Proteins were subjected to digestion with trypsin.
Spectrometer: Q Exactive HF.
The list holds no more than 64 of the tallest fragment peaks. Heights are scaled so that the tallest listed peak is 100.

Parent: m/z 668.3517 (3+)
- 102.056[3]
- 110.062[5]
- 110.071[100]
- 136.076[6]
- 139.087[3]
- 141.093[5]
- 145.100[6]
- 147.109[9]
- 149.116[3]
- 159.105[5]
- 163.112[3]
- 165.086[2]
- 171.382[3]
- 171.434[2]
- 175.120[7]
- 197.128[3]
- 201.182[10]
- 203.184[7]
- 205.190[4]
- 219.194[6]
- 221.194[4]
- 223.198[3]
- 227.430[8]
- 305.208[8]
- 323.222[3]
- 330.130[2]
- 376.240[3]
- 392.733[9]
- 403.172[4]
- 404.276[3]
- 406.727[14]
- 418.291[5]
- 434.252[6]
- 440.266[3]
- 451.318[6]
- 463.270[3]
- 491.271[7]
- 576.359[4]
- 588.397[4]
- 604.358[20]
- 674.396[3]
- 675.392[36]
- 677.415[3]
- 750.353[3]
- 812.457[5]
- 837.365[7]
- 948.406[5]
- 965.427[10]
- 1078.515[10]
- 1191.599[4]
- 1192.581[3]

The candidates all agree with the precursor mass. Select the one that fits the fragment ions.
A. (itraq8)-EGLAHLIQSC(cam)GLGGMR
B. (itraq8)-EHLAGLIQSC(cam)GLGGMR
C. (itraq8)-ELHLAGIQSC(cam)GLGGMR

The answer is A, (itraq8)-EGLAHLIQSC(cam)GLGGMR. b and y ions matched to peaks: 13 for A, 10 for B and 7 for C.

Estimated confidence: almost certain
Interpreted peaks: 102.056 is Imm-E, 110.071 is Imm-H, 175.120 is y1, 403.172 is y4-NH3, 406.727 is b5(2+), 434.252 is b1, 463.270 is b6(2+), 491.271 is b2, 576.359 is a3, 604.358 is b3, 675.392 is b4, 750.353 is y7, 812.457 is b5, 837.365 is y8, 948.406 is y9-NH3, 965.427 is y9, 1078.515 is y10, 1191.599 is y11